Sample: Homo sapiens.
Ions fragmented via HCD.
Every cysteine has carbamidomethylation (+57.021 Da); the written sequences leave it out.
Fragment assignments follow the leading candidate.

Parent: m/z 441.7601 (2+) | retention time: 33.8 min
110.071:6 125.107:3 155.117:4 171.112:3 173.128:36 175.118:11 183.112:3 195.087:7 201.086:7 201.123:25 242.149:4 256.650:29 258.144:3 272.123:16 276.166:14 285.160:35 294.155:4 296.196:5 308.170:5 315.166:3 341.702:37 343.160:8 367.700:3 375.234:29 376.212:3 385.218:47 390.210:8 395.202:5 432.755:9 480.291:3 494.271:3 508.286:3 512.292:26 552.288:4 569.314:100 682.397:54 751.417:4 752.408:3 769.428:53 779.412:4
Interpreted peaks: 175.118 is y1+ +R; 276.166 is y2+ +T; 375.234 is y3+ +V; 512.292 is y4+ +H; 256.650 is y4++; 569.314 is y5+ +G; 285.160 is y5++; 682.397 is y6+ +L; 341.702 is y6++; 769.428 is y7+ +S; 385.218 is y7++; 201.123 is b2+ +LS; 508.286 is b5+ +LGH; 552.288 is y5-NH3+; 751.417 is y7-H2O+; 752.408 is y7-NH3+; 376.212 is y7-H2O++; 183.112 is b2-H2O+; 296.196 is b3-H2O+; 173.128 is a2+; 480.291 is a5+; 432.755 is p-H2O++; 171.112 is internal LG; 195.087 is internal GH; 258.144 is internal SLG; 294.155 is internal GHV; 308.170 is internal LGH; 395.202 is internal SLGH; 110.071 is imm. H
Top candidate: LSLGHVTR [confident, 99%]
Elemental formula: C38H67N13O11
Cleavages seen: 7 of 7
Observed mass: 881.506 Da
Order taken from the database: none